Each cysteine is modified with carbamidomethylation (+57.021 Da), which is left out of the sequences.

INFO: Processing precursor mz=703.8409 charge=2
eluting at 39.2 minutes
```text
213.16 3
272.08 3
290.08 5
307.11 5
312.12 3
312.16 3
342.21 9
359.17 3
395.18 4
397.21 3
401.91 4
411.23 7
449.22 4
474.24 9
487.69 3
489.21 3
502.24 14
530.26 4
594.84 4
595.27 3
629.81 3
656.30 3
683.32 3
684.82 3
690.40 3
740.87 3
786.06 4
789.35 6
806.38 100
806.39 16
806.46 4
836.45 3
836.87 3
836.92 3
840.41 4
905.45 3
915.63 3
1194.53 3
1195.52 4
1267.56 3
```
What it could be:
  LVECVPNFSEGR [90%]
Molecular formula: C60H95N17O20S; Calculated mass: 1405.6660 Da; Precursor error: +0.9 ppm; Backbone bonds with an ion: 4 of 11; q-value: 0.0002
What each peak is: y_7 = 806.38; b_4 = 502.24; b_3 = 342.21; a_4 = 474.24; y_7-17 = 789.35; EC internal = 290.08; y_7-17(2+) = 395.18; y_10 iso1 = 1195.52; y_10 = 1194.53; b_2 = 213.16; PNF internal = 359.17; y_8 = 905.45

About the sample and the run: Conditions of this sample: extract: PBS wash with protease inhibitors. The sample was digested using trypsin. Instrument for these spectra: timsTOF Pro.